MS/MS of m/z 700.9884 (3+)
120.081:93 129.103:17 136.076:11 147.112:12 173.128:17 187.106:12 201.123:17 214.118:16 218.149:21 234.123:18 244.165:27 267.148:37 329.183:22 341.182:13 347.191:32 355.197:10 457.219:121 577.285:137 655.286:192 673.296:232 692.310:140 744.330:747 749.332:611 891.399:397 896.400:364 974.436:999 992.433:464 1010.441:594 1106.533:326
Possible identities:
1. (carb)-LYHSEAFTVNFGDTEEAK (highly likely)
Molecular formula: C93H133N23O33 | Explained intensity: 84% | Bonds covered: 12 of 17 | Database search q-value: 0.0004 | Protein match: Alpha-1-antitrypsin (SERPINA1, P01009)
Labelled peaks:
974.436 → b8-H2O
744.330 → b6
749.332 → y7
1010.441 → y9
891.399 → b7
896.400 → y8
673.296 → b5
655.286 → b5-H2O
692.310 → y6
577.285 → y5
457.219 → b3
120.081 → Imm-F
347.191 → y3
329.183 → y3-H2O
218.149 → y2
129.103 → a1
201.123 → y2-NH3
214.118 → internal VN
147.112 → y1
136.076 → Imm-Y

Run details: The sample comes from Homo sapiens. Experimental condition: clinical group: ovarian cancer metastasis; extract: ECM enrichment, urea solubilization, trypsin digest. Protease used: trypsin. These spectra were measured on Q Exactive.